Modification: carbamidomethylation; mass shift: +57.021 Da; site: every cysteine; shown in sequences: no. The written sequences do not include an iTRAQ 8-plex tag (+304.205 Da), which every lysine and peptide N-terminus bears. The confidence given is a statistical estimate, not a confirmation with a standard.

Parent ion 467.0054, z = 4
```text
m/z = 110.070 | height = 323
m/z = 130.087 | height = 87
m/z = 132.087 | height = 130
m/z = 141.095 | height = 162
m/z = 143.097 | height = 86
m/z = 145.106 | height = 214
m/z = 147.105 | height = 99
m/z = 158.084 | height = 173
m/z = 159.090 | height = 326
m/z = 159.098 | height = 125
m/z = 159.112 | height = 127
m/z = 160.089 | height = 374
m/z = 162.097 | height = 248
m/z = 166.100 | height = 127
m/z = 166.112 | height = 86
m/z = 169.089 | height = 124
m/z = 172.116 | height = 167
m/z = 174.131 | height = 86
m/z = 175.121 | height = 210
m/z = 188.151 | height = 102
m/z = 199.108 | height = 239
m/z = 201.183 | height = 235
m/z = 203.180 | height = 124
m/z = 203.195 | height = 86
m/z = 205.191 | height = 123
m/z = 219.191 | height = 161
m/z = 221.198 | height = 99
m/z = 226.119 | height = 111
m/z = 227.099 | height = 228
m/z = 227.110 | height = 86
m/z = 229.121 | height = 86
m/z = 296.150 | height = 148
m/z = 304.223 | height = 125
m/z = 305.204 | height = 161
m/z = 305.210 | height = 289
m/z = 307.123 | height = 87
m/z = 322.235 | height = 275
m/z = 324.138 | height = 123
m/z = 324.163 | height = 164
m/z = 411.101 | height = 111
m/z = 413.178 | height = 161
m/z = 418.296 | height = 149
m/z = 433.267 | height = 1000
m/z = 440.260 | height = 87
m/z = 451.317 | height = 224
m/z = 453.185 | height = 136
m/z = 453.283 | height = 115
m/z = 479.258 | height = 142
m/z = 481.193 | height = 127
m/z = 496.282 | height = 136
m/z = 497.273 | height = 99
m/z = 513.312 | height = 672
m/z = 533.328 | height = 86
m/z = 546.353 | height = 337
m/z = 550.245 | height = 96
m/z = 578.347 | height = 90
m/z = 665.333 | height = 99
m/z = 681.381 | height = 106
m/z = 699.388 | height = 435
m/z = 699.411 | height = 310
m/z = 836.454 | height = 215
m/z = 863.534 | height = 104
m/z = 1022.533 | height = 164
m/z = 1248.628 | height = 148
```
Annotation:
  175.121 y1+
  513.312 y4+
  699.388 y5+
  836.454 y6+
  1022.533 y7+
  1248.628 y9+
  433.267 b1+
  546.353 b2+
  496.282 y4-NH3+
  413.178 PEW internal
  453.185 EWH internal
  110.070 immonium H
  159.090 immonium W
  305.210 intact tag
Sequences that fit:
1. QIAPEWHWPQLR | confident, 99%
Modified residues: only the fixed ones
Calculated monoisotopic mass: 1864.0051 Da
Explained intensity: 39%
Bond coverage: 8 of 11
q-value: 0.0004
From protein: Diphosphomevalonate decarboxylase (Mvd, Q99JF5)
Protein positions: 186-197
Measured neutral mass: 1863.992 Da
Order not shown by the fragments: P4-E5, P9-L11

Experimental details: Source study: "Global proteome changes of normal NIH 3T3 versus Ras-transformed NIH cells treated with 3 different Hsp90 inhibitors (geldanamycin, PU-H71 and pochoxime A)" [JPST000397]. The sample was obtained from Mus musculus. The proteins had been digested by trypsin. The experiment used TripleTOF 5600 as its mass spectrometer.